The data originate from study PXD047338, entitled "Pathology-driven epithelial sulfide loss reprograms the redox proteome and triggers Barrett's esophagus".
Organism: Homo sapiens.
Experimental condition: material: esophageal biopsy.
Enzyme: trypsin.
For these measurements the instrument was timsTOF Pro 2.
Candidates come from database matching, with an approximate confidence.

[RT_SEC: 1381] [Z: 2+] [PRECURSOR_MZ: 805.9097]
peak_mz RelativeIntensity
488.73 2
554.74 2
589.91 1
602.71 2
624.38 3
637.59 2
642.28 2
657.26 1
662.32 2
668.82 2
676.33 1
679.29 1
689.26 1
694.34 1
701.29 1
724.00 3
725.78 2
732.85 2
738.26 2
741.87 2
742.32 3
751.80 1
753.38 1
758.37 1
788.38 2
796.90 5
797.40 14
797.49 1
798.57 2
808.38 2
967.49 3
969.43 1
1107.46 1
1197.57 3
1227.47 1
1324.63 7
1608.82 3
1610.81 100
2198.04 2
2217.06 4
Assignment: EGVKTENNDHINLK - fairly high
Theoretical neutral mass: 1609.8060 Da | Precursor error: -0.7 ppm | Share of listed intensity explained: 69% | Bonds covered: 5 of 13 | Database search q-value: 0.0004 | Neutral mass: 1609.805 Da
Peak identities: 624.38 y5 | 967.49 y8 | 1197.57 y10 | 758.37 b7 | 732.85 b13++ | 969.43 b9-H2O | 1107.46 b10-NH3 | 796.90 prec-H2O++ | 797.40 prec-NH3++ | 1610.81 prec